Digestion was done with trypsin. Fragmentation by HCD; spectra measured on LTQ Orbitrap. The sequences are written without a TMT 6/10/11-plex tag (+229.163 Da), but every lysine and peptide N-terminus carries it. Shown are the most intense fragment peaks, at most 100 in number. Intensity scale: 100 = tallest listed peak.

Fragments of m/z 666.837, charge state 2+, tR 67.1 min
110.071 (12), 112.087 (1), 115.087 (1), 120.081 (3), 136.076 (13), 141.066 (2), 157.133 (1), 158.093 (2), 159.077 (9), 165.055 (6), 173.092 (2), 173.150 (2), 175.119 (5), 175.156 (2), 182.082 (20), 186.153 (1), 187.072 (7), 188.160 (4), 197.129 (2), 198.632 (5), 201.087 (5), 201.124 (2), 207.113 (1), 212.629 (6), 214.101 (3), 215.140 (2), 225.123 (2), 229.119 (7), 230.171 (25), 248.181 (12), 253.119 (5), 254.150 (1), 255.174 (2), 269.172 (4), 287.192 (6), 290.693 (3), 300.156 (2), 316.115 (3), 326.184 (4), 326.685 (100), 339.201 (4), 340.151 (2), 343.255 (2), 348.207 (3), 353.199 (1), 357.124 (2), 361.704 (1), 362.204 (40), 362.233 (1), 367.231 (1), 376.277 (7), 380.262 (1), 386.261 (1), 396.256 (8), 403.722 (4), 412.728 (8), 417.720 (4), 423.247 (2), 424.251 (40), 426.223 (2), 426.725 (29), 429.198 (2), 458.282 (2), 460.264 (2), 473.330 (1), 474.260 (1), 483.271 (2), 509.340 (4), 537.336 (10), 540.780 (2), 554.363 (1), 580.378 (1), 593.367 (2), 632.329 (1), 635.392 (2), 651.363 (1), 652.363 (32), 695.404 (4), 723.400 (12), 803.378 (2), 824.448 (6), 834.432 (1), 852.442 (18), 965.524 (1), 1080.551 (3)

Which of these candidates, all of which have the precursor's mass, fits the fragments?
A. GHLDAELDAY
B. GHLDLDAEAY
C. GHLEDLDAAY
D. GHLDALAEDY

The answer is GHLDAELDAY, option A. The b and y ion matches total 14 for A, 8 for B, 7 for C and 7 for D.

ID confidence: 0.99
Assigned peaks:
362.20 b5++
424.25 b2
652.36 b4
426.73 b6++
230.17 cleaved tag
182.08 y1
852.44 b6
136.08 Imm-Y
723.40 b5
110.07 Imm-H
537.34 b3
159.08 internal DA-CO
396.26 a2
229.12 internal LD
187.07 internal DA
824.45 a6
287.19 b1
253.12 y2
201.09 internal AE
509.34 a3
695.40 a5
417.72 b6-H2O++
316.12 internal DAE
1080.55 b8
173.09 internal AE-CO
540.78 b8++
483.27 b7++
300.16 internal LDA
201.12 internal LD-CO
429.20 internal LDAE
834.43 b6-H2O
474.26 b7-H2O++
965.52 b7
353.20 b5-H2O++